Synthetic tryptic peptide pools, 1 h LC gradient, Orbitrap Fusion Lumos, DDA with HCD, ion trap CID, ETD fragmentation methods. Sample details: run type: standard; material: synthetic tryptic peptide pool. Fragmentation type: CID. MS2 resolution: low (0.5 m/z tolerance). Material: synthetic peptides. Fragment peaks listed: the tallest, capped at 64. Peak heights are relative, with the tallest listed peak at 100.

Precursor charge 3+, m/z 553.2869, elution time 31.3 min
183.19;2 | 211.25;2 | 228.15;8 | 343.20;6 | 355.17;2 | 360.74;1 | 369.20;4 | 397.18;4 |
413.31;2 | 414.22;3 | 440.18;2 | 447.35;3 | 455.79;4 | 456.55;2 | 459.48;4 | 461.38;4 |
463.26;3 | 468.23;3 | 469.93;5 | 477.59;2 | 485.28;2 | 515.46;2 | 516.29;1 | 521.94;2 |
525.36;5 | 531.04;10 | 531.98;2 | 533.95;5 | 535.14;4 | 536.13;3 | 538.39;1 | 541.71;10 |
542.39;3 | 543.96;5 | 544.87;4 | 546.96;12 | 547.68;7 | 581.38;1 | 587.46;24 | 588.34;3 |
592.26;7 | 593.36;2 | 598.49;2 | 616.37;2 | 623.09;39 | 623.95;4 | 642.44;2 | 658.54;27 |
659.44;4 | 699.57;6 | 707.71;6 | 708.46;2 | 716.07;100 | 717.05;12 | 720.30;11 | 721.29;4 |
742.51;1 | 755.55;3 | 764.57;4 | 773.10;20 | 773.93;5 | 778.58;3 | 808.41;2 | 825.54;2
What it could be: {"LNDAALRALQEC(cam)QR": "near certain, 99%"}
Mods: carbamidomethylation on C12 | Molecular formula: C67H116N24O23S | Theoretical neutral mass: 1656.8366 Da | Explained intensity: 64% | Backbone bonds with an ion: 9 of 13 | Measured neutral mass: 1656.839 Da | Residues whose order the peaks leave open: R7-L9, C12-R14
Peak labels:
b2 228.15
b3 343.20
b4-NH3 397.18
b4 414.22
y3 463.26
b5-NH3 468.23
b9 2+ 469.93
b5 485.28
y8 2+ 531.04
b10 2+ 533.95
y9 2+ 587.46
y4 592.26
y4 iso1 593.36
y10 2+ 623.09
y11 2+ 658.54
y12 2+ 716.07
y5 720.30
y5 iso1 721.29
y13 2+ 773.10